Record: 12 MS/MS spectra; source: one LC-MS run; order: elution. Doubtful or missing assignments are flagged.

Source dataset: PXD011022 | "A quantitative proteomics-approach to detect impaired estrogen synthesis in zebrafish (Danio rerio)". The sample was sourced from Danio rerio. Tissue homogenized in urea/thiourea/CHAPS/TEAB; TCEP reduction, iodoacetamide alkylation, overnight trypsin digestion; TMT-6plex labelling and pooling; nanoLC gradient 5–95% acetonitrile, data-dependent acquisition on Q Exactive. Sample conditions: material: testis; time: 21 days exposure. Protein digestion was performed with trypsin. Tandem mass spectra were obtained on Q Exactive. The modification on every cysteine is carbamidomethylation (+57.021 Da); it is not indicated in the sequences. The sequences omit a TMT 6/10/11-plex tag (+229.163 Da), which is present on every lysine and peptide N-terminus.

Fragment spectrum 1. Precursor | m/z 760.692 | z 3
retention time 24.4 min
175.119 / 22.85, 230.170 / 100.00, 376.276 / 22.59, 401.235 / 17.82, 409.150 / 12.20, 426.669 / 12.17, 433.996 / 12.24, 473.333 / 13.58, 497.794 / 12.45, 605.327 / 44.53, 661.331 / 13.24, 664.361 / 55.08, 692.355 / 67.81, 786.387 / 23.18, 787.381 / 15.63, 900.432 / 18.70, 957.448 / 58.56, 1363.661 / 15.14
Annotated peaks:
- 175.119: y1
- 230.170: cleaved tag
- 401.235: b2
- 605.327: b4
- 664.361: a5
- 692.355: b5
- 786.387: y9
- 900.432: y11
- 957.448: y12
Best hit: GNFGSPFGGSGQGGGPGSGGANAR via the M+1 peak
Match confidence: strong, 90%
Mods: only the fixed ones
Cleavages seen: 7 of 23

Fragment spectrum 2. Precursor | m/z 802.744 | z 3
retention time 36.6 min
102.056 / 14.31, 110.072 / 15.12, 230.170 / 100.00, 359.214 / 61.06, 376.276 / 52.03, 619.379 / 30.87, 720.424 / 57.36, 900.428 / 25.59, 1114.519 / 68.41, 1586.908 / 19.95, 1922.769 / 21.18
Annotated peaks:
- 102.056: immonium E
- 230.170: cleaved tag
- 359.214: b1
- 376.276: y1
- 619.379: y3
- 720.424: y4
- 900.428: b6
- 1114.519: b8
Best hit: EPNSENVDISTGGGVTGWK via the M+1 peak
Match confidence: strong, 90%
Mods: only the fixed ones
Cleavages seen: 6 of 18

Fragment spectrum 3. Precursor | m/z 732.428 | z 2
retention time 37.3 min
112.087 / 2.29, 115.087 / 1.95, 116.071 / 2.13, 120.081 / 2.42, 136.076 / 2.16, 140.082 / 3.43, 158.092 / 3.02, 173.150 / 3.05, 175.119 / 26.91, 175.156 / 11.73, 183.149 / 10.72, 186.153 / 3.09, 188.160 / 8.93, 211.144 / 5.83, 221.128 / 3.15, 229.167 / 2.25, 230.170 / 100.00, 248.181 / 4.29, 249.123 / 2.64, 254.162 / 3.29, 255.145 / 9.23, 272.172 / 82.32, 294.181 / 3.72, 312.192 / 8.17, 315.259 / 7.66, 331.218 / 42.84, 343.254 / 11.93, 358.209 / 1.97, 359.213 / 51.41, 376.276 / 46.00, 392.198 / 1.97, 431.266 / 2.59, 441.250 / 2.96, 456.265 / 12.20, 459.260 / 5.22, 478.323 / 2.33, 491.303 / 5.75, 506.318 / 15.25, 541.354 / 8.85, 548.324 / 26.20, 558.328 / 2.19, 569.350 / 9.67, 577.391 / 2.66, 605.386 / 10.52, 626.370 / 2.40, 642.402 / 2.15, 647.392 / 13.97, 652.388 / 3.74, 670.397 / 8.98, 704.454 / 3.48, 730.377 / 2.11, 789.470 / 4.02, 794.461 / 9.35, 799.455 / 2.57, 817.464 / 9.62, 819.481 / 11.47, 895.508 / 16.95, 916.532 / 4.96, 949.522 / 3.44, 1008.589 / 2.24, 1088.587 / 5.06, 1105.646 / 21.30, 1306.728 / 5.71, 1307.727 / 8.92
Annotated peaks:
- 120.081: immonium F
- 183.149: internal PI-CO
- 211.144: internal PI
- 221.128: internal TF-CO
- 230.170: cleaved tag
- 249.123: internal TF
- 294.181: internal PIT-H2O
- 312.192: internal PIT
- 331.218: a1
- 359.213: b1
- 376.276: y1
- 456.265: b2
- 459.260: internal PITF
- 491.303: y2
- 541.354: a3
- 548.324: y3
- 558.328: internal PITFV
- 569.350: b3
- 642.402: a4
- 647.392: y4
- 652.388: b4-H2O
- 670.397: b4
- 789.470: a5
- 794.461: y5
- 799.455: b5-H2O
- 817.464: b5
- 895.508: y6
- 916.532: b6
- 1008.589: y7
- 1088.587: b8
- 1105.646: y8
Best hit: EPITFVGDK
Match confidence: very strong, 99%
Mods: only the fixed ones
Cleavages seen: 8 of 8

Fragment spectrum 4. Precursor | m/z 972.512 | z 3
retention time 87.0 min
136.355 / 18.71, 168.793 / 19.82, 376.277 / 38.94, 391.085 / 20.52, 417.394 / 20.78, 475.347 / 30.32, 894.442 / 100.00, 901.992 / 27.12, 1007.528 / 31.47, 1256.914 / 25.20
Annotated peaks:
- 376.277: y1
- 475.347: y2
- 894.442: b6
- 1007.528: b7
Best hit: YGDTVEIPCNSGLVSDVGVTFVK via the M+1 peak
Match confidence: weak, 60%
Competing matches: another sequence or form (weak, 40%)

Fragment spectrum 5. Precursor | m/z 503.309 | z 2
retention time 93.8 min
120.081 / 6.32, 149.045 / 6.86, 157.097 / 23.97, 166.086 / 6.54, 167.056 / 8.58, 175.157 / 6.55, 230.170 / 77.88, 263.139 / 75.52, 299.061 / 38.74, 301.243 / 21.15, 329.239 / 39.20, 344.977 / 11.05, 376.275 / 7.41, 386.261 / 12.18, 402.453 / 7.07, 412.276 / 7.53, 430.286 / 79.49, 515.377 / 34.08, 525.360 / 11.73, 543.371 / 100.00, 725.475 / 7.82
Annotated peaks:
- 120.081: immonium F
- 166.086: y1
- 230.170: cleaved tag
- 263.139: y2
- 301.243: a1
- 329.239: b1
- 412.276: b2-H2O
- 430.286: b2
- 515.377: a3
- 525.360: b3-H2O
- 543.371: b3
- 725.475: b5-H2O
Best hit: VTLISPF
Match confidence: very strong, 98%
Mods: only the fixed ones
Cleavages seen: 5 of 6

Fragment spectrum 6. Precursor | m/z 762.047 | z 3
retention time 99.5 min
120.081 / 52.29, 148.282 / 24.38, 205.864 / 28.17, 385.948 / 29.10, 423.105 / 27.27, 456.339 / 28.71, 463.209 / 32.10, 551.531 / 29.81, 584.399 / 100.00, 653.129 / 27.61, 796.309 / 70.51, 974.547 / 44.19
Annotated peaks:
- 120.081: immonium F
- 456.339: b2
- 463.209: y3
- 584.399: b3
- 796.309: y6
- 974.547: b6
Best hit: LLQFQDLTGLESMDQCR via the M+1 peak
Match confidence: weak, 45%
Competing matches: LIQFQDLTGLESMDQCR via the M+1 peak (weak, 45%)

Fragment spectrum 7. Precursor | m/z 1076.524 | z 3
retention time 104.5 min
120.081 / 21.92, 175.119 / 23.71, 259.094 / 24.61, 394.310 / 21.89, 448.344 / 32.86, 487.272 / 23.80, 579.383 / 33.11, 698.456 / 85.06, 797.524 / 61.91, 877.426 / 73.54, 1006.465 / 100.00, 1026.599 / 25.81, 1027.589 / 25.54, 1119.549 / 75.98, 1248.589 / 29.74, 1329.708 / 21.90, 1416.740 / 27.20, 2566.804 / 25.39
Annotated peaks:
- 120.081: immonium F
- 175.119: y1
- 259.094: internal EE
- 487.272: b2
- 698.456: y6
- 797.524: y7
- 877.426: b5
- 1006.465: b6
- 1026.599: y10
- 1119.549: b7
- 1248.589: b8
- 1329.708: y13
- 1416.740: y14
Best hit: QEFQDELEEEFGVSSSEGGDVPLVTIR via the M+2 peak
Match confidence: strong, 90%
Mods: only the fixed ones
Cleavages seen: 11 of 26

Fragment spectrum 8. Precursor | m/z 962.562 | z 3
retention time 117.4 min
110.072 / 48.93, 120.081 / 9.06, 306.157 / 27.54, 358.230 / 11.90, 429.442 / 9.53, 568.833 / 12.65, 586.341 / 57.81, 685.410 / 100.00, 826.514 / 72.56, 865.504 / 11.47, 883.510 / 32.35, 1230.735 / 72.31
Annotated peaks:
- 110.072: immonium H
- 120.081: immonium F
- 306.157: internal PAH
- 358.230: b1
- 586.341: b3
- 685.410: b4
- 826.514: y7
- 865.504: b6-H2O
- 883.510: b6
- 1230.735: y11
Best hit: QIDVPTLTGAFGILPAHVPTLQVLR
Match confidence: strong, 90%
Mods: only the fixed ones
Cleavages seen: 6 of 24

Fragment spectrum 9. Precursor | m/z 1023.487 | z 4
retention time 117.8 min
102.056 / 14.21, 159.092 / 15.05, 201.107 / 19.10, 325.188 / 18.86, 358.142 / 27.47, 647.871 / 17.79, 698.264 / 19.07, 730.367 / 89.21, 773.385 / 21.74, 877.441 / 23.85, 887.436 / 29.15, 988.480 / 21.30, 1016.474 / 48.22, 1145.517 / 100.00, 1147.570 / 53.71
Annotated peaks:
- 102.056: immonium E
- 358.142: internal EPM
- 730.367: y7
- 773.385: b5
- 877.441: y8
- 887.436: b6
- 988.480: a7
- 1016.474: b7
- 1145.517: b8
- 1147.570: y11
Best hit: VAEDENEEPMEIPSEEDGTVLLSTVAAQFPGACGLR via the M+1 peak
Match confidence: weak, 60%
Competing matches: another sequence or form (weak, 40%)

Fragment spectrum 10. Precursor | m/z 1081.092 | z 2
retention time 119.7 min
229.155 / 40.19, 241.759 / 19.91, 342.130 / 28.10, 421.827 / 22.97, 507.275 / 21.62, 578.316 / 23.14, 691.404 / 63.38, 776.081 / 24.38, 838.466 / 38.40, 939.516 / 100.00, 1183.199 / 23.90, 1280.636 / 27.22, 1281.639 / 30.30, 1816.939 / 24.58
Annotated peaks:
- 229.155: y2
- 342.130: internal PDE
- 507.275: b2
- 578.316: b3
- 691.404: b4
- 838.466: b5
- 939.516: b6
- 1280.636: b9
- 1281.639: b9 isotope
Best hit: YNALFTPDELQQVALPL
Match confidence: strong, 90%
Mods: only the fixed ones
Cleavages seen: 7 of 16

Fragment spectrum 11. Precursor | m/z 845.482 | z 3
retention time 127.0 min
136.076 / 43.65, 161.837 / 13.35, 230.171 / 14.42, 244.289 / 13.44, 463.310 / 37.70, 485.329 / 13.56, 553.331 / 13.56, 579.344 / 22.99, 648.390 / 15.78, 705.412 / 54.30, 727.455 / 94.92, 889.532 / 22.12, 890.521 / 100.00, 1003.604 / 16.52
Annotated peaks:
- 136.076: immonium Y
- 230.171: cleaved tag
- 463.310: y2
- 485.329: b3
- 648.390: y4
- 705.412: y5
- 727.455: b5
- 889.532: y7
- 890.521: b6
- 1003.604: b7
Best hit: AAILEYLTAEVLELAGNASK
Match confidence: strong, 90%
Mods: only the fixed ones
Cleavages seen: 8 of 19

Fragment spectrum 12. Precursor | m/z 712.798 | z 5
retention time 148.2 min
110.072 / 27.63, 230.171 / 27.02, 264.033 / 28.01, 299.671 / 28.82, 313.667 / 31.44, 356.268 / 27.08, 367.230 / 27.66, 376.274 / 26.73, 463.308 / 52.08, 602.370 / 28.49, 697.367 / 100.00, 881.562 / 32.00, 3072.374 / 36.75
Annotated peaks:
- 110.072: immonium H
- 230.171: cleaved tag
- 313.667: b3^2
- 367.230: b1
- 376.274: y1
- 463.308: y2
- 697.367: b4
- 881.562: internal PAELLK
Best hit: HCVAVPSCPAELLKPIHEITAEAISK via the M+2 peak
Match confidence: weak, 60%
Competing matches: another sequence or form (weak, 40%)